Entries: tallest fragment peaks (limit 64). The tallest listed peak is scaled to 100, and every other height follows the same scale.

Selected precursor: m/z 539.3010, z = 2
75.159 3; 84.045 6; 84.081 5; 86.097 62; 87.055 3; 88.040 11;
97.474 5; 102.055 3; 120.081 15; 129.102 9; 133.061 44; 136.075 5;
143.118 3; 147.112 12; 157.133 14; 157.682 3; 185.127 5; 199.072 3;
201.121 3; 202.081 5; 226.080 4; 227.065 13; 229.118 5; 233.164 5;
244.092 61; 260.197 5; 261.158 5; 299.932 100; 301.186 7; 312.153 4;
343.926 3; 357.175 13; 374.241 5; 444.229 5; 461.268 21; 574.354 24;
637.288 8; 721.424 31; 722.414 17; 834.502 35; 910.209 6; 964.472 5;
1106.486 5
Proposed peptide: DQLFISNIK [confident]
Mods: none
Precursor error: +0.8 ppm
Share of listed intensity explained: 58%
Backbone bonds with an ion: 7 of 8
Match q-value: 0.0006
Observed mass: 1076.587 Da
Fragment assignments: 147.112 y1 +K; 260.197 y2 +I; 374.241 y3 +N; 461.268 y4 +S; 574.354 y5 +I; 721.424 y6 +F; 834.502 y7 +L; 244.092 b2 +DQ; 357.175 b3 +L; 129.102 y1-H2O; 226.080 b2-H2O; 227.065 b2-NH3; 88.040 a1; 201.121 internal IS; 202.081 internal SN; 233.164 internal LF-CO; 261.158 internal LF; 84.045 imm. Q-NH3; 84.081 imm. K-NH3; 86.097 imm. L/I; 87.055 imm. N; 120.081 imm. F

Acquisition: The sample under study is from Paramecium tetraurelia. Protease for the digest: trypsin. Mass spectrometer used: timsTOF Pro 2.